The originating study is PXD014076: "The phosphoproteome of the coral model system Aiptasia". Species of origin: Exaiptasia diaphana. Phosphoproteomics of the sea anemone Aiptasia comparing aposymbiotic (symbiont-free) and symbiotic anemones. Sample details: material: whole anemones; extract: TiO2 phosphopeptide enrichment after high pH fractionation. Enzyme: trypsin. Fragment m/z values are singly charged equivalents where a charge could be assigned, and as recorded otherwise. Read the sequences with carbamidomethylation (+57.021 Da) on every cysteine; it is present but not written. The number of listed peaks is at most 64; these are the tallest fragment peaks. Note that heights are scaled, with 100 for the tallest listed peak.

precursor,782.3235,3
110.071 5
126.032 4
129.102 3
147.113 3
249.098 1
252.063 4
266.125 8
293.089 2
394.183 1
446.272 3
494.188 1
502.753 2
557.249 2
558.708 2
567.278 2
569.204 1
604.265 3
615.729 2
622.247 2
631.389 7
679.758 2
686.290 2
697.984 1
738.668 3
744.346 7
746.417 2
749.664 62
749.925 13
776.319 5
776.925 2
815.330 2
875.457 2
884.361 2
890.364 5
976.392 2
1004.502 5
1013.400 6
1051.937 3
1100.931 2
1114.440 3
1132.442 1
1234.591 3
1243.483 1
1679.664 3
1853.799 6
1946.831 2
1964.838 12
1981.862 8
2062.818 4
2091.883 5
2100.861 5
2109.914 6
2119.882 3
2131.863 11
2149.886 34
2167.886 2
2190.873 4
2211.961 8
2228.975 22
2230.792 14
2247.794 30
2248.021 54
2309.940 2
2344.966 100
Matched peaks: 110.071 [imm(H)], 129.102 [y1-18], 147.113 [y1], 249.098 [b2-17], 266.125 [b2], 394.183 [b3], 446.272 [y4], 502.753 [y9^2+], 557.249 [b4], 567.278 [y10^2+], 622.247 [b10-98^2+], 631.389 [y6], 686.290 [b5], 746.417 [y7], 749.664 [prec-98^3+], 776.319 [prec-18^3+], 815.330 [b6], 875.457 [y8], 884.361 [b7-98], 976.392 [y16^2+], 1004.502 [y9], 1013.400 [b8-98], 1114.440 [b9-98], 1234.591 [y11], 1243.483 [b10-98], 1853.799 [y16-98], 1981.862 [y17-98], 2062.818 [y17-17], 2100.861 [b18-98], 2109.914 [y18-98], 2190.873 [y18-17], 2344.966 [prec]
Candidates, best first:
1. HQQYEES(+79.97)ETEEEDGKGNKK (high)
Modifications: phosphorylation on S7
Chemical formula: C92H142N27O43P
Monoisotopic mass: 2343.9492 Da
Precursor error: -0.2 ppm
Matched intensity: 51%
Bonds covered: 13 of 18
From protein: Cytochrome b5 heme-binding domain-containing protein (A0A913Y338)
Residues: 193-211